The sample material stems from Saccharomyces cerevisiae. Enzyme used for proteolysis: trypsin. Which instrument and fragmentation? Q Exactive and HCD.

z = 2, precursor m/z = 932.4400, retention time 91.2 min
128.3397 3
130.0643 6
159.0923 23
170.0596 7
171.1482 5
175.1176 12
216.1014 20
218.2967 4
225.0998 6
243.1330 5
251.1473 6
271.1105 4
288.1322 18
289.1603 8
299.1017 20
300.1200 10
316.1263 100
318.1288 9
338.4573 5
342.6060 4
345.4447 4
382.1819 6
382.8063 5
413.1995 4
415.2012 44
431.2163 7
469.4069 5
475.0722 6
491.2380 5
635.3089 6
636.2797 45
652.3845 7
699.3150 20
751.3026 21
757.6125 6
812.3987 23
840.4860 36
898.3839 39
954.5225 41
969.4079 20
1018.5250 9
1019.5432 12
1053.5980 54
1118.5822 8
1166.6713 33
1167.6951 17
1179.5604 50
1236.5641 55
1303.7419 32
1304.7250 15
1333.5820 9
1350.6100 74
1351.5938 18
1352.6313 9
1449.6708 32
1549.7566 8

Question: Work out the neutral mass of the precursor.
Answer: 1862.865 Da; that is (m/z − 1.00728) times 2.

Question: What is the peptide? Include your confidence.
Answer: WEVVNGPLAFDSMENR (prob. 0.99)

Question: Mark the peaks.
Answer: 159.0923 W immonium, 175.1176 y1, 288.1322 a2, 289.1603 y2, 316.1263 b2, 415.2012 b3, 636.2797 y5, 751.3026 y6, 898.3839 y7, 969.4079 y8, 1179.5604 y10, 1236.5641 y11, 1333.5820 y12-17, 1350.6100 y12, 1449.6708 y13